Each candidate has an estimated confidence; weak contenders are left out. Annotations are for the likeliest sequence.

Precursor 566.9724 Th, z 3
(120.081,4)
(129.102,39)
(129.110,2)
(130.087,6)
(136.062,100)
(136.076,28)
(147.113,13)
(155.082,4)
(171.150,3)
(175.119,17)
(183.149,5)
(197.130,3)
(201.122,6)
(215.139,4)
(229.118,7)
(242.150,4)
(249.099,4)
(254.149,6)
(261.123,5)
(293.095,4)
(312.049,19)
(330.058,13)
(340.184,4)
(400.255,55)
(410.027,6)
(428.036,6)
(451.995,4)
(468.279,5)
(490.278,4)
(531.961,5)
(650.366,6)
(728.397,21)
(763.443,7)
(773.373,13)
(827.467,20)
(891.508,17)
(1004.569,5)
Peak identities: [(147.113, "y1"), (400.255, "y4"), (773.373, "y7"), (468.279, "b4"), (728.397, "b6"), (827.467, "b7"), (129.102, "y1-H2O"), (130.087, "y1-NH3"), (254.149, "int PGV"), (340.184, "int PLE"), (136.076, "imm Y")]
Possible sequences:
  KPLEPYVVEEDPGVK | good, 90%
Modifications: none | Formula: C78H123N17O25 | Calculated monoisotopic mass: 1697.8876 Da | Mass error: +4.6 ppm | Explained intensity: 44%

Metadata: The sample originates from Klebsiella pneumoniae. Sample details: extract: phosphopeptide enrichment. Proteins were proteolysed with trypsin. The data come from TripleTOF 5600.